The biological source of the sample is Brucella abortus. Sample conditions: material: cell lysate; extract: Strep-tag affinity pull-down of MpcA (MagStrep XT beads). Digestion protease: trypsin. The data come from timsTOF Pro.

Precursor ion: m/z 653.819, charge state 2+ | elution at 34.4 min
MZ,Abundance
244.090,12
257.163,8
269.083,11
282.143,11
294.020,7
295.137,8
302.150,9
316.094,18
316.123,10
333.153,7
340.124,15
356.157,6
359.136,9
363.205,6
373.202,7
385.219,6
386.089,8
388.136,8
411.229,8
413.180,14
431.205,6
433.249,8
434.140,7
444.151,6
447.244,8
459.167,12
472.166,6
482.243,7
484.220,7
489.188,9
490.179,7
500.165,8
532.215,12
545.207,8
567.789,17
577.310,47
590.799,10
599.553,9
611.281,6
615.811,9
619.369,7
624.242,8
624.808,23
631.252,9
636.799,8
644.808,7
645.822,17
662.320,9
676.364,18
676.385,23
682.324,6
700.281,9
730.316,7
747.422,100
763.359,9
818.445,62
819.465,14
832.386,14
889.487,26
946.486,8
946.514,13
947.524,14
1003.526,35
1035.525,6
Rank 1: GDMGGAAAVTGLMR
Assignment confidence: very high
Modifications: none | Share of listed intensity explained: 44% | Bonds covered: 8 of 13 | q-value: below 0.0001 | From protein: Probable cytosol aminopeptidase (pepA, Q57E51) | Location: 285-298 | Measured neutral mass: 1305.623 Da | Order not shown by the fragments: G1-D2, T10-R14
Peak identities:
302.150  int(GLM)
567.789  y_12(2+)
577.310  y_5
631.252  b_8
644.808  parent-H2O(2+)
676.385  y_6
730.316  b_9
747.422  y_7
818.445  y_8
889.487  y_9
946.514  y_10
947.524  y_10+i
1003.526  y_11